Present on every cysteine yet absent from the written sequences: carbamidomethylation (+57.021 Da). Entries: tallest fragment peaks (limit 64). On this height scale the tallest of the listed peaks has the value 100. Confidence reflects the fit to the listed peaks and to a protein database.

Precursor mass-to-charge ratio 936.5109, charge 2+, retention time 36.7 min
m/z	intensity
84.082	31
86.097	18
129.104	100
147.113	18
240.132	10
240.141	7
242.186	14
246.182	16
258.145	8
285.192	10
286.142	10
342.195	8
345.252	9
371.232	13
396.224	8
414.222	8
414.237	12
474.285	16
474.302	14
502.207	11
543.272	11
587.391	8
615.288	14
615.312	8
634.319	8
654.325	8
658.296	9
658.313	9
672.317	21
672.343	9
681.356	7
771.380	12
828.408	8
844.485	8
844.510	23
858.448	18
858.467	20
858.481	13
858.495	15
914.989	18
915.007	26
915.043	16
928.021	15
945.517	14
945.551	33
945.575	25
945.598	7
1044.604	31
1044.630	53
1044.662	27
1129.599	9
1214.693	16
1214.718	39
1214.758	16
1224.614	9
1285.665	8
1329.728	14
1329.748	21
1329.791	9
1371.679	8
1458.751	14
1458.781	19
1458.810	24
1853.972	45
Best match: [Carbamyl]-IKEEDGIVTGTVIEVVK, probability 0.90
Monoisotopic mass: 1871.0252 Da | Matched intensity: 49% | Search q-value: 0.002 | Measured neutral mass: 1871.007 Da | Order not shown by the fragments: G6-I7, G10-V12
Assigned peaks: [(147.11, "y1"), (246.18, "y2"), (345.25, "y3"), (474.29, "y4"), (844.51, "y8"), (945.55, "y9"), (1044.63, "y10"), (1214.72, "y12"), (1329.75, "y13"), (1458.81, "y14"), (858.48, "y16++"), (285.19, "b2"), (414.24, "b3"), (543.27, "b4"), (658.30, "b5"), (828.41, "b7"), (1285.67, "b12"), (396.22, "b3-H2O"), (634.32, "b12-H2O++"), (129.10, "a1"), (928.02, "parent-NH3++"), (240.13, "KE-H2O internal"), (258.15, "KE internal"), (286.14, "DGI internal"), (84.08, "Imm-K-NH3"), (86.10, "Imm-L/I")]

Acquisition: The analysed material came from Streptomyces globisporus. Streptomyces isolates from the rhizosphere of wild medicinal plants are screened for novel bioactive compounds, with shotgun proteomics used to support discovery and characterization. Isolates were grown in ISP-4 broth for three days and their intracellular proteins were profiled. Recorded for this sample: material: mycelium; setting: rhizosphere isolate of wild medicinal plants; medium: ISP-4 broth; time: 3 days growth; extract: intracellular proteins, tryptic digest. The peptides result from digestion with trypsin. MS used: TripleTOF 5600.